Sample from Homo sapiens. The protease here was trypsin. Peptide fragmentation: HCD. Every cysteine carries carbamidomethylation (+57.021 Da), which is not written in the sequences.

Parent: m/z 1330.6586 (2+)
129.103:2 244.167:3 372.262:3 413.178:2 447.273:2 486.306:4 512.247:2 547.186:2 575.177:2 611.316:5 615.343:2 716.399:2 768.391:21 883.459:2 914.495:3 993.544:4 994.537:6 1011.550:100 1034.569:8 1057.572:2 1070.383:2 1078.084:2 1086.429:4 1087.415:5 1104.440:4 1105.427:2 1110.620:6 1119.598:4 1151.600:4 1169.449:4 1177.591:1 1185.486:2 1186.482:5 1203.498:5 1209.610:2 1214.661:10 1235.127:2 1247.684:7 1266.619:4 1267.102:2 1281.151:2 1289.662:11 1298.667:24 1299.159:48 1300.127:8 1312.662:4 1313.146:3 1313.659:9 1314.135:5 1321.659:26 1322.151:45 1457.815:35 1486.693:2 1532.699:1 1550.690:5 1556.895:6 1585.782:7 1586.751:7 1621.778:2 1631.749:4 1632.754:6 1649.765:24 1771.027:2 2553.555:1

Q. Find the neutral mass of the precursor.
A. (m/z − 1.00728) × 2 = 2659.303 Da.

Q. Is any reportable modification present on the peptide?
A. Yes, report oxidation on M4.

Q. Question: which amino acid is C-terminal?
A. K (lysine).

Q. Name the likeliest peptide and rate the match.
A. ENDM(ox)SPSNNVVPIHVPPTTENKPK [0.99]

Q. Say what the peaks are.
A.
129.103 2 y1-H2O
244.167 3 y2
372.262 3 y3
413.178 2 PSNN internal
447.273 2 VPIH internal
486.306 4 y4
512.247 2 PSNNV internal
547.186 2 unassigned
575.177 2 b5-H2O
611.316 5 PSNNVV internal
615.343 2 y5
716.399 2 y6
768.391 21 unassigned
883.459 2 unassigned
914.495 3 y8
993.544 4 y9-H2O
994.537 6 unassigned
1011.550 100 y9
1034.569 8 y19++
1057.572 2 unassigned
1070.383 2 unassigned
1078.084 2 y20++
1086.429 4 b10-H2O
1087.415 5 b10-NH3
1104.440 4 b10
1105.427 2 unassigned
1110.620 6 y10
1119.598 4 y21-CH4SO++
1151.600 4 y21++
1169.449 4 unassigned
1177.591 1 unassigned
1185.486 2 b11-H2O
1186.482 5 b11-NH3
1203.498 5 b11
1209.610 2 unassigned
1214.661 10 unassigned
1235.127 2 unassigned
1247.684 7 y11
1266.619 4 unassigned
1267.102 2 unassigned
1281.151 2 unassigned
1289.662 11 unassigned
1298.667 24 precursor-CH4SO++
1299.159 48 precursor-CH4SO++ isotope
1300.127 8 unassigned
1312.662 4 unassigned
1313.146 3 unassigned
1313.659 9 unassigned
1314.135 5 unassigned
1321.659 26 precursor-H2O++
1322.151 45 precursor-NH3++
1457.815 35 y13
1486.693 2 b14-CH4SO
1532.699 1 b14-H2O
1550.690 5 b14
1556.895 6 y14
1585.782 7 unassigned
1586.751 7 unassigned
1621.778 2 a15
1631.749 4 b15-H2O
1632.754 6 b15-NH3
1649.765 24 b15
1771.027 2 unassigned
2553.555 1 unassigned

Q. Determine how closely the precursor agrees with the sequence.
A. Expected m/z 1330.6529; deviation +4.3 ppm.

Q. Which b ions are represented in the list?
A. b10, b11, b14 and b15.

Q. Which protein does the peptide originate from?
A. Ras-related protein Rab-11A (RAB11A, P62491), residues 186 to 209.